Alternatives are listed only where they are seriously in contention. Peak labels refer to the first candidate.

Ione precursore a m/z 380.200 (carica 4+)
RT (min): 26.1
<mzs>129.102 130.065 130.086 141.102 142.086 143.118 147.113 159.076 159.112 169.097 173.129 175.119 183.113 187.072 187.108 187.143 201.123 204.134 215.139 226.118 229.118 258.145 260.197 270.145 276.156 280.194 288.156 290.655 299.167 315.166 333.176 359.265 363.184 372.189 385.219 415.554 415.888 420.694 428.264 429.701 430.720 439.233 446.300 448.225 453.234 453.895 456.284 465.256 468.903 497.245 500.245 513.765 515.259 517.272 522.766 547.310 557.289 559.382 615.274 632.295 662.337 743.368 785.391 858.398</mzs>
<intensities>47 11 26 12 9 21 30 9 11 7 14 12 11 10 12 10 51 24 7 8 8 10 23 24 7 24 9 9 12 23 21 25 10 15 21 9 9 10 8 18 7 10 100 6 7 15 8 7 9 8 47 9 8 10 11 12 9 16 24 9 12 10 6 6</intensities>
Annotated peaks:
- 201.123: a2
- 129.102: y1-H2O
- 147.113: y1
- 130.086: y1-NH3
- 315.166: y2-H2O
- 333.176: y2
- 662.337: y5
- 547.310: y4
- 468.903: y11+++
- 229.118: b2
- 453.234: y7++
Top hit: LDLRDDKDTIE[Carbamidomethyl]K (moderate, 70%)

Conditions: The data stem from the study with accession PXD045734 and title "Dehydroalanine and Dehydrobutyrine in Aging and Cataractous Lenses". The sample originates from Homo sapiens. Recorded for this sample: material: lens fiber cells; extract: urea-insoluble fraction. The digest was prepared with trypsin. The mass spectrometer used was Q Exactive, with HCD as the fragmentation method.